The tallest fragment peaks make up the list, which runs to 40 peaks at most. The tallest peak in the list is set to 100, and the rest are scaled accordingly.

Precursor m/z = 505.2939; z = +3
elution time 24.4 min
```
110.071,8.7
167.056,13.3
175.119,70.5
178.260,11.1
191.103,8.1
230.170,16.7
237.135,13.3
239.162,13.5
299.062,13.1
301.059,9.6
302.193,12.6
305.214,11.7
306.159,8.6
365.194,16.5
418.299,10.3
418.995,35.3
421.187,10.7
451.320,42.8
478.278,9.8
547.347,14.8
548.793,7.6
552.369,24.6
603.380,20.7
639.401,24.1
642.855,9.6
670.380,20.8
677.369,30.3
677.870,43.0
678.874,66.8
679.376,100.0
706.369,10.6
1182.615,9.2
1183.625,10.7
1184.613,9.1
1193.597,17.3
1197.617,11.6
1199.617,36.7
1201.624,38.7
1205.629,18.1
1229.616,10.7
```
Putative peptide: [TMTpro]-IK[TMTpro]GGEMDR (confidence 0.90)
Mods: a TMTpro tag on the N-terminus and a TMTpro tag on K2
Elemental formula: C52[13C]14H114N14[15N]4O19S
Calculated monoisotopic mass: 1512.8579 Da
Share of listed intensity explained: 17%
Backbone bonds with an ion: 3 of 7
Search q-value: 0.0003
Protein's organism: Mus musculus
Precursor neutral mass: 1512.860 Da
Identified fragments: y1 = 175.119; cleaved tag = 305.214; b1 = 418.299; y3 = 421.187; b5^2 = 547.347; y7^2 = 548.793; b7^2 = 670.380

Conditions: The sample was obtained from Mus musculus. Digestion: trypsin. Instrument and fragmentation method: Orbitrap Fusion Lumos, HCD.